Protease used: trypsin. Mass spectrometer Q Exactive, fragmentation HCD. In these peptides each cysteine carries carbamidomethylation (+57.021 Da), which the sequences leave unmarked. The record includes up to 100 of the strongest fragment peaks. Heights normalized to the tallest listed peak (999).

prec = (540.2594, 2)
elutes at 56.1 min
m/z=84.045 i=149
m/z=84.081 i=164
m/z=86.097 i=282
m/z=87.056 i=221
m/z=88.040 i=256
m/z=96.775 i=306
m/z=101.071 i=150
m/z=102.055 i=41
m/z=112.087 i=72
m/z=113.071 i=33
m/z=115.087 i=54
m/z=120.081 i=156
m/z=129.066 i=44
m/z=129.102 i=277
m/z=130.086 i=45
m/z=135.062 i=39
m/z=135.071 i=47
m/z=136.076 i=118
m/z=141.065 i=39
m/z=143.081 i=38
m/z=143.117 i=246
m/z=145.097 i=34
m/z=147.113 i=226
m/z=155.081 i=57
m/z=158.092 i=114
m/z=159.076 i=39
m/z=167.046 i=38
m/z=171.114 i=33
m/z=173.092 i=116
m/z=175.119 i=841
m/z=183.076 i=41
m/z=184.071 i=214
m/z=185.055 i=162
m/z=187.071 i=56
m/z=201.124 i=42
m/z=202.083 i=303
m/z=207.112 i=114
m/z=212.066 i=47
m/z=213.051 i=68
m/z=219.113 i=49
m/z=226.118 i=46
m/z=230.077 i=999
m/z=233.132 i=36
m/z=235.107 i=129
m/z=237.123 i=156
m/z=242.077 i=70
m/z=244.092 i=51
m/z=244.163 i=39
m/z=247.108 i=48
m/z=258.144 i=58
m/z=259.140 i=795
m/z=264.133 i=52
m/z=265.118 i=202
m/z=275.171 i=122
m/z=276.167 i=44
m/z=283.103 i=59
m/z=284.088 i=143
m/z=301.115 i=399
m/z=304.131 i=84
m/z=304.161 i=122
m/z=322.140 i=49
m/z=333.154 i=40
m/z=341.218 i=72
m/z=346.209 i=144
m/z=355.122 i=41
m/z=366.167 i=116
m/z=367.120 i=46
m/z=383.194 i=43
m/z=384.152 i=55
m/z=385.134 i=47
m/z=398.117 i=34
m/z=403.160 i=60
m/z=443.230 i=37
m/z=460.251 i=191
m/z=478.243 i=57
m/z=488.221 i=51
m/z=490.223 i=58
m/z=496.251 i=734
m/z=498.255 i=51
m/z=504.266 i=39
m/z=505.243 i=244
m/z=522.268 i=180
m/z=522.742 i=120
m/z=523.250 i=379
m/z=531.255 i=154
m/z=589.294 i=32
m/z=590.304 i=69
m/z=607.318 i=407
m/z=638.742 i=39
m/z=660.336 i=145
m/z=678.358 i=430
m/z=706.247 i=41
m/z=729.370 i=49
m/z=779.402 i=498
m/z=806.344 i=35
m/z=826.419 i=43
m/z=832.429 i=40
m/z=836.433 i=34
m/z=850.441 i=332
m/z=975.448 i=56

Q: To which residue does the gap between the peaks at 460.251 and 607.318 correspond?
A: The spacing of 147.067 matches phenylalanine (F), whose residue mass is 147.068.

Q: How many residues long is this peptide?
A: Peptide length = 10 residues.

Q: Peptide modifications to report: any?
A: Modifications to report: none.

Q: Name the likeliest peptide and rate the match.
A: NDATAFNAQK, probability 99%

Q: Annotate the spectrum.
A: 84.045 [immonium Q-NH3]; 84.081 [immonium K-NH3]; 87.056 [a1]; 88.040 [immonium D]; 101.071 [immonium Q]; 120.081 [immonium F]; 129.102 [y1-H2O]; 130.086 [y1-NH3]; 147.113 [y1]; 202.083 [a2]; 212.066 [b2-H2O]; 213.051 [b2-NH3]; 230.077 [b2]; 258.144 [y2-NH3]; 275.171 [y2]; 283.103 [b3-H2O]; 284.088 [b3-NH3]; 301.115 [b3]; 304.161 [y5²⁺]; 333.154 [internal AFN]; 346.209 [y3]; 384.152 [b4-H2O]; 385.134 [b4-NH3]; 460.251 [y4]; 531.255 [precursor-H2O²⁺]; 607.318 [y5]; 678.358 [y6]; 779.402 [y7]; 832.429 [y8-H2O]; 850.441 [y8]